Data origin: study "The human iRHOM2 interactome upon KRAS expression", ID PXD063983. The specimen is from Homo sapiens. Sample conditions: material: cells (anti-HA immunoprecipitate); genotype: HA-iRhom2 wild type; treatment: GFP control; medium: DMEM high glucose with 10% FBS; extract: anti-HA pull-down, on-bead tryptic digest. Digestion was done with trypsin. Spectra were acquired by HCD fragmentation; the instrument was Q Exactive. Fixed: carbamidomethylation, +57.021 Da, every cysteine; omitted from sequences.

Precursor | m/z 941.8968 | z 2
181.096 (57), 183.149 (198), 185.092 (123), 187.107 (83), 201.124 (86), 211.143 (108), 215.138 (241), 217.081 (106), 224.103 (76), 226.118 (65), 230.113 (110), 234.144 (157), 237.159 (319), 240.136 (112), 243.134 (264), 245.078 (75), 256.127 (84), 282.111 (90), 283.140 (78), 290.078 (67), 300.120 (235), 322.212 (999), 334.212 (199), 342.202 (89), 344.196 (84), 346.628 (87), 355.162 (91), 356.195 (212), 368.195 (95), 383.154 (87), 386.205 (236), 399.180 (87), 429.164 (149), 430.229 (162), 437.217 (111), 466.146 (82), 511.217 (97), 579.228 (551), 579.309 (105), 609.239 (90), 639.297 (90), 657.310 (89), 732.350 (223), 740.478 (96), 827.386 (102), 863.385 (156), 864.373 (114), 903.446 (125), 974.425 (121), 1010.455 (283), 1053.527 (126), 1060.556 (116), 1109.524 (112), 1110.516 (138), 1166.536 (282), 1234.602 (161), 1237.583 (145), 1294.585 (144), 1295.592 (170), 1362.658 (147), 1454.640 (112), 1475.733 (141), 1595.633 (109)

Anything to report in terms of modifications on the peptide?
None to report.

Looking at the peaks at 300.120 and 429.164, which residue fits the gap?
Measured gap 129.044 versus residue mass 129.043: a match to glutamate (E).

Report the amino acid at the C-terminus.
Arginine, written R.

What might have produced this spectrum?
PSDECGAGVFMASHFDR
Conf.: 0.99

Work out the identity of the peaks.
y(8) (1010.455) | y(10) (1166.536) | b(3) (300.120) | y(6) (732.350) | y(12) isotope (1295.592) | y(7) (863.385) | b(4) (429.164) | y(11) (1237.583) | y(12) (1294.585) | b(2) (185.092) | y(13) (1454.640) | y(9) (1109.524) | y(3) (437.217) | y(12)-NH3²⁺ (639.297) | b(3)-H2O (282.111)

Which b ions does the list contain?
b2, b3 and b4.

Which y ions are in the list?
y3, y6, y7, y8, y9, y10, y11, y12 and y13.

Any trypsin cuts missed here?
No missed cleavages.